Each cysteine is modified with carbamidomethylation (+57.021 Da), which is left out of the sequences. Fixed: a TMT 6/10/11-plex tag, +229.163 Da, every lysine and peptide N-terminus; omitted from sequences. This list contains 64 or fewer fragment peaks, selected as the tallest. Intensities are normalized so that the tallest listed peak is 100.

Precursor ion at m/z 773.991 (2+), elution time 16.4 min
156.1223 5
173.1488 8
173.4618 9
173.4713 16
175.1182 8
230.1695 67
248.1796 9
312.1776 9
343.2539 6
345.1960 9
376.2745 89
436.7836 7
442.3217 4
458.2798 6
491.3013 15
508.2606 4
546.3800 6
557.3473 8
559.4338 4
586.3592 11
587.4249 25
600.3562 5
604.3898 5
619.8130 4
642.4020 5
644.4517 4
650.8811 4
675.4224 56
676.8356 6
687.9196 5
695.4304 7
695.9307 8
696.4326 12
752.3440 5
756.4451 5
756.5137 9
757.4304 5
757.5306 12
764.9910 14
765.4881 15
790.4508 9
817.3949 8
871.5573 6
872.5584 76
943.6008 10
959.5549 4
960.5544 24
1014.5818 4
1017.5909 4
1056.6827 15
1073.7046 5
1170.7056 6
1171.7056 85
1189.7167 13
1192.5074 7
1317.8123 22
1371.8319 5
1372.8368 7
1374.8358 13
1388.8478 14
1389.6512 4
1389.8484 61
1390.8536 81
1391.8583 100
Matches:
1. KGLDAIDK | 99%
PTMs: only the fixed ones
Matched intensity: 50%
Bond coverage: 7 of 7
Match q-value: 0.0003
Protein's organism: Chaetomium thermophilum
Neutral mass: 1545.967 Da
Peak annotations: 230.1695 [cleaved tag]; 376.2745 [y(1)]; 436.7836 [b(4)++]; 491.3013 [y(2)]; 559.4338 [a(1)]; 586.3592 [b(7)++]; 587.4249 [b(1)]; 604.3898 [y(3)]; 644.4517 [b(2)]; 675.4224 [y(4)]; 757.5306 [b(3)]; 764.9910 [parent-H2O++]; 765.4881 [parent-H2O++ isotope]; 790.4508 [y(5)]; 872.5584 [b(4)]; 943.6008 [b(5)]; 960.5544 [y(7)]; 1056.6827 [b(6)]; 1171.7056 [b(7)]

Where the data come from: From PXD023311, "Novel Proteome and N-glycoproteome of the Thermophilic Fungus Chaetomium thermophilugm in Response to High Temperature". Species sampled: Thermochaetoides thermophila. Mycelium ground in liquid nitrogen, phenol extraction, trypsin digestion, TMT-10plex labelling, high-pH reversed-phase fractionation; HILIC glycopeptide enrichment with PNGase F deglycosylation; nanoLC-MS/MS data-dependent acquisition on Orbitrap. Recorded for this sample: strain: CGMCC 3.17990; material: mycelium; medium: CCM medium; time: 3 days growth; temperature: 30, 50 and 55 °C mixed in one TMT set; fraction: 6. Digestion protease: trypsin. MS2 spectra: HCD, acquired on Q Exactive Plus.